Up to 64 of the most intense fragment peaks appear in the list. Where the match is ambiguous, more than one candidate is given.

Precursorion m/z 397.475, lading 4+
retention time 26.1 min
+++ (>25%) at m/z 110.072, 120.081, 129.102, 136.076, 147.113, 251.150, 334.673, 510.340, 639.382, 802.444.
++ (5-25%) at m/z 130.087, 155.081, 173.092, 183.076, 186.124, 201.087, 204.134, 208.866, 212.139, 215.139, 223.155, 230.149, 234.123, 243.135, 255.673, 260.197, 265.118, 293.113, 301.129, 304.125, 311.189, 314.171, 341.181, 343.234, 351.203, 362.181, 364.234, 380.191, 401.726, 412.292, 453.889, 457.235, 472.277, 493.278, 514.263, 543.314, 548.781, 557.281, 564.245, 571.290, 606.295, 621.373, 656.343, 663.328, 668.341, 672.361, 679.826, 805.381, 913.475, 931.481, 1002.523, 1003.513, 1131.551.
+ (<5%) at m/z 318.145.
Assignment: ITKIEAEYEIHIK
Conf.: very high, 99%
Chemical formula: C73H119N17O22
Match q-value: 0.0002
From protein: Uncharacterized protein (pdam_00001018, A0A3M6T619)
Order not fixed by the main ion series: I1-T2, I4-E5, I10-H11
Peak annotations: 110.07 [immonium H], 129.10 [y1-H2O], 130.09 [y1-NH3], 136.08 [immonium Y], 147.11 [y1], 173.09 [int. EA-CO], 183.08 [int. EA-H2O], 201.09 [int. EA], 212.14 [int. TK-H2O], 215.14 [b2], 223.16 [int. IH-CO], 230.15 [int. TK], 243.14 [int. IE], 251.15 [int. IH], 255.67 [y4++], 260.20 [y2], 265.12 [int. EY-CO], 293.11 [int. EY], 311.19 [y5-H2O++], 314.17 [int. IEA], 343.23 [b3], 362.18 [int. EIH-H2O], 364.23 [int. IHI], 380.19 [int. EIH], 401.73 [y6++], 472.28 [int. TKIE], 493.28 [int. EIHI], 510.34 [y4], 557.28 [y9-H2O++], 621.37 [y5-H2O], 639.38 [y5], 802.44 [y6], 913.48 [y7-H2O], 931.48 [y7], 1002.52 [y8]
Another precursor seems to contribute: INFDKYHPGYFGK/4 at m/z 397.20, with 204.13 [y2], 351.20 [y3], 514.26 [y4], 571.29 [y5], 668.34 [y6]

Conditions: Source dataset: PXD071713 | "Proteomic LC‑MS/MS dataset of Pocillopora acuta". Sample source (organism): Pocillopora acuta. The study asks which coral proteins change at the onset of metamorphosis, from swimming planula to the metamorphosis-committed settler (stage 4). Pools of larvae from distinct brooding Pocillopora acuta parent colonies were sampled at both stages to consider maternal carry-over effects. The sample: material: whole larvae (pool of 10); time: planula larva. Proteolysis was carried out with trypsin. The mass spectrometer used was Q Exactive HF, with HCD as the fragmentation method.